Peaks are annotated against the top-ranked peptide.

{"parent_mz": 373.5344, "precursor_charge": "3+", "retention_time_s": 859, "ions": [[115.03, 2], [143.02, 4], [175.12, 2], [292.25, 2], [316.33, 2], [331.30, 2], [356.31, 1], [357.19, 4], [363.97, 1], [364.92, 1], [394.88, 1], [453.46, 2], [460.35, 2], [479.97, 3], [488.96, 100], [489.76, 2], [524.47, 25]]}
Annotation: 143.02: b2, 453.46: y8^2, 460.35: y4, 479.97: y9-H2O^2, 488.96: y9^2, 524.47: y10^2
Interpretation: AAAKEGMELAK - 99%
Modified residues: none
Chemical formula: C47H83N13O16S
Explained intensity: 88%
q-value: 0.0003

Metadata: Sample conditions: run type: fraction series; organism: Methanosaeta and Candidatus Velamenicoccus archaeovorus (enrichment culture); material: cells; medium: methanogenic medium with limonene as carbon source; fraction: gel slice 10. Digest: trypsin. MS2 spectra: CID, acquired on LTQ Orbitrap Velos. Fragment m/z values are accurate only to about 0.5.